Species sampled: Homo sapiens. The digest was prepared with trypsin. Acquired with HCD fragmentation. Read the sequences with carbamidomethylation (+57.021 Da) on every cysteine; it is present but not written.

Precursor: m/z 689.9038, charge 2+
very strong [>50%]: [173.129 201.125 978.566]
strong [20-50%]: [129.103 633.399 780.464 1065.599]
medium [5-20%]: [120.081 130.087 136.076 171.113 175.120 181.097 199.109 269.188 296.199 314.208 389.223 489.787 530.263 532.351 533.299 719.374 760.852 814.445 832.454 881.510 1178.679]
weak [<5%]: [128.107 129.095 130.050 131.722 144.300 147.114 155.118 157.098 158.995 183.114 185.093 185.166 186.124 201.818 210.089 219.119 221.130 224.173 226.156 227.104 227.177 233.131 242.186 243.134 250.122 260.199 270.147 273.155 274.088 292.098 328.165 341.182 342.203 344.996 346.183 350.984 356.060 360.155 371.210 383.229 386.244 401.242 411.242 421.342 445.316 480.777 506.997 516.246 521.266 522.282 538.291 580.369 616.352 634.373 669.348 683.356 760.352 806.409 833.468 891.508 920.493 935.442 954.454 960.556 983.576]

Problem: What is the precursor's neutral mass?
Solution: Result 1377.793 Da; calc: (m/z − 1.00728) × 2.

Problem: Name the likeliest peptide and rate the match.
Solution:
- SLLSPTFTSGKLK (99%)

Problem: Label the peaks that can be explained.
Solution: a2 (173.129) | b2 (201.125) | y9 (978.566) | y10 (1065.599) | y1-H2O (129.103) | y6 (633.399) | y7 (780.464) | b3 (314.208) | y8 (881.510) | y5 (532.351) | internal PT (199.109) | y11 (1178.679) | y9(2+) (489.787) | b3-H2O (296.199) | internal PT-CO (171.113) | internal PT-H2O (181.097) | F immonium (120.081) | y10(2+) (533.299) | y1-NH3 (130.087) | y4 (445.316) | b4 (401.242) | y1 (147.114) | y9-H2O (960.556) | b4-H2O (383.229) | internal GK (186.124) | y2 (260.199) | y9-H2O(2+) (480.777) | internal SP (185.093) | internal SGKL (386.244) | b2-H2O (183.114) | y2-H2O (242.186) | internal SGK (273.155) | internal LL (227.177) | internal SP-CO (157.098)